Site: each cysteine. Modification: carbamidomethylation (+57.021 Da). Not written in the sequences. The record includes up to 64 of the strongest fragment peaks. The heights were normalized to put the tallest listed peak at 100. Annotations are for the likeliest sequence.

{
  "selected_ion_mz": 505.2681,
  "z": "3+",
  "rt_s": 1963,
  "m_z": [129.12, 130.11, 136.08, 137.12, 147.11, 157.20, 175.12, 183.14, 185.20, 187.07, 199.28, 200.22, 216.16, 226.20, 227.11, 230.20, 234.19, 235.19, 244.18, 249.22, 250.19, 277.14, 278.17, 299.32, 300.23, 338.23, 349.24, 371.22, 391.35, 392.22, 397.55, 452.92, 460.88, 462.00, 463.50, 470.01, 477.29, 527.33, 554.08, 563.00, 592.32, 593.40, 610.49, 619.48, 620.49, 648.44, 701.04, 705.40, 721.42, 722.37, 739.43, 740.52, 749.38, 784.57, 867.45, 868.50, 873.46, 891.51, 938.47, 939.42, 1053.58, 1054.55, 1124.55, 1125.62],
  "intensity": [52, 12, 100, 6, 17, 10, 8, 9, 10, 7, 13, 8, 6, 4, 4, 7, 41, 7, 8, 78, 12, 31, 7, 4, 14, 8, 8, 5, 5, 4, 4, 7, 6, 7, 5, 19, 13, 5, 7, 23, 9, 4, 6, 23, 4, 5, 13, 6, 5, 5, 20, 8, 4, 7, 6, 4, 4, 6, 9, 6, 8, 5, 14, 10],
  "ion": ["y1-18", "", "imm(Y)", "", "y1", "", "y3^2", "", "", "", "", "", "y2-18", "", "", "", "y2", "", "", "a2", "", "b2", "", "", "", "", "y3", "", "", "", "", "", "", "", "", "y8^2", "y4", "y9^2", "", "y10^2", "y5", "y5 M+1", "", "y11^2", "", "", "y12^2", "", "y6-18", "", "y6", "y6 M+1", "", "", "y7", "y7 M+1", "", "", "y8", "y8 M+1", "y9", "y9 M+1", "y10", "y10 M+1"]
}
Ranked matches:
1) IYIADAKFDKDSK (prob. 99%)
Chemical formula: C69H108N16O22; Precursor error: +0.0 ppm; Bonds covered: 12 of 12; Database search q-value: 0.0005; Measured neutral mass: 1512.782 Da

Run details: organism=Flavobacterium sp. 316. Sample details: strain: DSM2064 (UW101); treatment: phosphate replete; dose: 1.4 mM KH2PO4; medium: Minimal A medium with glucose. The enzyme used for digestion was trypsin. Instrument: Orbitrap Fusion ETD. Expect fragment mass errors of up to 0.5 m/z.